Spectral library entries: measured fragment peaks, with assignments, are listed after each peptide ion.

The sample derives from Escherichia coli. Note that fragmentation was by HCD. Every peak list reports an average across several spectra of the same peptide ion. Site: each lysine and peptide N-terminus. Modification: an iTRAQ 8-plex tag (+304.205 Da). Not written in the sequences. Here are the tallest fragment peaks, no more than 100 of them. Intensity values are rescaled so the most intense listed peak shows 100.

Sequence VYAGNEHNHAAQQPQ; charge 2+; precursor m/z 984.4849
Mz 101.07 Int 4 (imm Q)
Mz 110.07 Int 31 (imm H)
Mz 130.05 Int 15 (y1-NH3)
Mz 139.09 Int 5
Mz 141.09 Int 6
Mz 143.10 Int 6
Mz 143.11 Int 4
Mz 145.10 Int 13
Mz 145.11 Int 6
Mz 145.38 Int 3
Mz 147.08 Int 37 (y1)
Mz 147.11 Int 14
Mz 157.10 Int 5
Mz 163.10 Int 5
Mz 166.10 Int 4
Mz 201.18 Int 16
Mz 205.19 Int 5
Mz 217.82 Int 3
Mz 219.19 Int 15
Mz 244.13 Int 100 (y2)
Mz 251.74 Int 3
Mz 252.11 Int 4 (int. HN)
Mz 257.13 Int 5 (int. QQ)
Mz 305.21 Int 23 (tag ion)
Mz 323.15 Int 7 (int. NHA)
Mz 323.22 Int 5
Mz 341.34 Int 5
Mz 354.18 Int 16 (y3-H2O)
Mz 355.16 Int 4 (y3-NH3)
Mz 376.28 Int 17 (a1)
Mz 403.28 Int 5
Mz 404.28 Int 84 (b1)
Mz 500.95 Int 4
Mz 522.24 Int 5
Mz 536.26 Int 6
Mz 538.28 Int 7 (b7 2+)
Mz 567.34 Int 23 (b2)
Mz 595.30 Int 20 (b8 2+)
Mz 638.38 Int 16 (b3)
Mz 640.83 Int 5
Mz 649.83 Int 15
Mz 650.32 Int 17
Mz 663.83 Int 18 (b9 2+)
Mz 664.33 Int 21 (b9 2+ iso1)
Mz 699.35 Int 32 (b10 2+)
Mz 726.35 Int 5 (b11-NH3 2+)
Mz 734.87 Int 31 (b11 2+)
Mz 786.32 Int 4
Mz 798.89 Int 23 (b12 2+)
Mz 807.41 Int 7
Mz 854.41 Int 7 (b13-NH3 2+)
Mz 862.92 Int 20 (b13 2+)
Mz 894.42 Int 5
Mz 923.40 Int 4
Mz 924.38 Int 7
Mz 938.49 Int 15 (b6)
Mz 949.02 Int 4
Mz 1075.54 Int 8 (b7)
Mz 1189.59 Int 17 (b8)
Mz 1304.53 Int 5
Mz 1321.58 Int 8
Mz 1326.63 Int 8 (b9)
Mz 1397.67 Int 6 (b10)
Mz 1564.67 Int 6 (y14)
Mz 1565.67 Int 6 (y14 iso1)
Mz 1898.57 Int 4
Chance of being right: 99%